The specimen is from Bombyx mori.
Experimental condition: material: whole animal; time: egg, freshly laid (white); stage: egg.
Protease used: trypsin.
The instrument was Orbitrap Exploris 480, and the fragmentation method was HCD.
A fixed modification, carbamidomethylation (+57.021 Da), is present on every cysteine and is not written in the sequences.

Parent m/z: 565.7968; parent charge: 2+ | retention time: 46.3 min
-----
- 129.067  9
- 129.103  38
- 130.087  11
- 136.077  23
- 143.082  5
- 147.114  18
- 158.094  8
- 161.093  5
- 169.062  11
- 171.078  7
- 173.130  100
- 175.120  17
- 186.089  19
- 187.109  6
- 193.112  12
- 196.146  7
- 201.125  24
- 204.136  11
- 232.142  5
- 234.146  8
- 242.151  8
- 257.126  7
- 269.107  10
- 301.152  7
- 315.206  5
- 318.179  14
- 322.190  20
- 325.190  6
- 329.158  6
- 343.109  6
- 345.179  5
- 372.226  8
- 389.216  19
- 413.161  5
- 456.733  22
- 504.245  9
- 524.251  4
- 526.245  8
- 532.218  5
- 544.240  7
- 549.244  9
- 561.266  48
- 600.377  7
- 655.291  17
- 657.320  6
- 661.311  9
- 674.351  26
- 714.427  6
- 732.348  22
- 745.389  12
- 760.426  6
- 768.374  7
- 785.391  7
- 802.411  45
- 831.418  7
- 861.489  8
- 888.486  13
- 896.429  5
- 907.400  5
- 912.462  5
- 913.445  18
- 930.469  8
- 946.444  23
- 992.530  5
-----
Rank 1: SLQGALGDANGK
Confidence: 0.99
Chemical formula: C46H79N15O18
Theoretical neutral mass: 1129.5728 Da
Error: +5.6 ppm
Matched intensity: 60%
Bond coverage: 10 of 11
Protein's organism: Bombyx mori
Observed mass: 1129.579 Da
Fragment annotation: a2+ at 173.130; y6+ at 561.266; y9+ at 802.411; y1-H2O+ at 129.103; y7+ at 674.351; b2+ at 201.125; y10-H2O++ at 456.733; int. QG at 186.089; y4+ at 389.216; y1+ at 147.114; y10-NH3+ at 913.445; y3+ at 318.179; y8+ at 745.389; y2+ at 204.136; y1-NH3+ at 130.087; y5+ at 504.245; int. GA at 129.067; y10+ at 930.469; int. LQ at 242.151; int. QG-CO at 158.094; int. QGA at 257.126; y6-NH3+ at 544.240; y9-NH3+ at 785.391; y3-NH3+ at 301.152; y7-NH3+ at 657.320; y2-NH3+ at 187.109; y10-H2O+ at 912.462